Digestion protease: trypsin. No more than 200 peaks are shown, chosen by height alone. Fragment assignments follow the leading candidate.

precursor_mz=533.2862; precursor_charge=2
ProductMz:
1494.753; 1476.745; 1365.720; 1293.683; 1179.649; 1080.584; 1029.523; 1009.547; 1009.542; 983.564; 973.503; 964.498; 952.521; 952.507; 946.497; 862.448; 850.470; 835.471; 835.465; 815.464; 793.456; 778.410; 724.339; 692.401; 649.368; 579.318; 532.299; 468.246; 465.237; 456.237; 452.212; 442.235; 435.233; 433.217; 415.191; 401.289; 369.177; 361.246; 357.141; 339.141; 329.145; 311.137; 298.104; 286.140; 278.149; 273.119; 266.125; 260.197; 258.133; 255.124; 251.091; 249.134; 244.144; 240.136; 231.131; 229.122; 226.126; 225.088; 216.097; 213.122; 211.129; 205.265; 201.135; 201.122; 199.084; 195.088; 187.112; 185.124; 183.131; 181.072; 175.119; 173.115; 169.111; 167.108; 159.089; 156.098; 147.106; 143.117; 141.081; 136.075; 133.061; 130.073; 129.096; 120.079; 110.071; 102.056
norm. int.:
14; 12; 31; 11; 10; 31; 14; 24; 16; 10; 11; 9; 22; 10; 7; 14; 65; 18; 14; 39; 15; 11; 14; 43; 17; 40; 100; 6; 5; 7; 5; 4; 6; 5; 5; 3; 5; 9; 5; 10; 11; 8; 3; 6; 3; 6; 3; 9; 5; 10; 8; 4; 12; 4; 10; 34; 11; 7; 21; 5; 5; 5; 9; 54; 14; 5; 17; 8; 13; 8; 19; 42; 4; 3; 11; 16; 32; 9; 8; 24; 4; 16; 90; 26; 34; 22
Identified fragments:
y2 +LK 260.197
y3 +T 361.246
y5 +SM 579.318
y6 +L 692.401
y7 +T 793.456
y8 +G 850.470
b2 +TN 216.097
b3 +G 273.119
y9-H2O 946.497
b4-NH3 357.141
Suggested sequence: TNGTLSMTLK (99%)
Mods: none | Elemental formula: C44H80N12O16S | Calculated monoisotopic mass: 1064.5536 Da | Precursor error: +4.0 ppm | Bonds covered: 6 of 9 | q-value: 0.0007 | Observed mass: 1064.558 Da